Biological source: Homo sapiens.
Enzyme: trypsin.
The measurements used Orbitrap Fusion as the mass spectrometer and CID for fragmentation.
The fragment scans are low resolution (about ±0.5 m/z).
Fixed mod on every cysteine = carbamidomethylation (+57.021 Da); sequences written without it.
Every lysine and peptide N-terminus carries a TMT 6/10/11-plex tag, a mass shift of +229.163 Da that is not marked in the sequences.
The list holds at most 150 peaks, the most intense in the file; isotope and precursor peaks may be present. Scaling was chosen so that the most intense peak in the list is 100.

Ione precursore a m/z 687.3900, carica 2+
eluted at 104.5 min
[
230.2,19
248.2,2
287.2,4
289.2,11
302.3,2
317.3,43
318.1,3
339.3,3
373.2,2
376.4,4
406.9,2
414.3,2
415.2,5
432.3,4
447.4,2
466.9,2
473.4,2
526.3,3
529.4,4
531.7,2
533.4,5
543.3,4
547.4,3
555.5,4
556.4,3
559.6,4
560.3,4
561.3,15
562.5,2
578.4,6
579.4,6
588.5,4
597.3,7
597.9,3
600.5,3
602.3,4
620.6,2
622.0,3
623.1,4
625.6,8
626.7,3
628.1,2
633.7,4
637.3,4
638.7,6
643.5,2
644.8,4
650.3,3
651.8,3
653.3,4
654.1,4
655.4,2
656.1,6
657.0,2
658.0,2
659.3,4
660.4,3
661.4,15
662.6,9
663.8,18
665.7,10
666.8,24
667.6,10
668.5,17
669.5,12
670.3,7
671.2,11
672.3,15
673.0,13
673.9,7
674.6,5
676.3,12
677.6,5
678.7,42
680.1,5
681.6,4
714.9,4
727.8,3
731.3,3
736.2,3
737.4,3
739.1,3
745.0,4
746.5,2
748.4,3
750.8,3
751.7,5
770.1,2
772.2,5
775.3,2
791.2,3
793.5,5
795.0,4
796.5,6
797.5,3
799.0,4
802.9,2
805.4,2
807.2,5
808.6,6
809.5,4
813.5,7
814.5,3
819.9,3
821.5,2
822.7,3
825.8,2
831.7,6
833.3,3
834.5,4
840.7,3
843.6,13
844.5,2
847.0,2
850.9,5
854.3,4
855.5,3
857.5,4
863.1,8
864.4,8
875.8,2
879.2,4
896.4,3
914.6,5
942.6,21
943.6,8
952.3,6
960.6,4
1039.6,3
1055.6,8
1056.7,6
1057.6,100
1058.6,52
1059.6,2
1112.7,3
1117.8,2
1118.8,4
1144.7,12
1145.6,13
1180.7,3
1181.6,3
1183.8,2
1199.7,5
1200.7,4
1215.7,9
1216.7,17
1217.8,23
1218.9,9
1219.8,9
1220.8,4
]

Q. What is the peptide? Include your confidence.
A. SPFQPGVLGSR - 99%

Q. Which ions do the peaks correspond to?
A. 432.3 y4; 813.5 y8; 960.6 y9; 1057.6 y10; 317.3 b1; 561.3 b3; 843.6 b6; 942.6 b7; 1055.6 b8; 1112.7 b9; 1199.7 b10; 668.5 y7-NH3; 796.5 y8-NH3; 1039.6 y10-H2O; 289.2 a1; 533.4 a3; 661.4 a4; 678.7 p-H2O 2+; 562.5 b3 iso1; 797.5 y8-NH3 iso1; 814.5 y8 iso1; 844.5 b6 iso1; 1056.7 b8 iso1; 1058.6 y10 iso1; 1200.7 b10 iso1

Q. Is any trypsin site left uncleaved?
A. None present.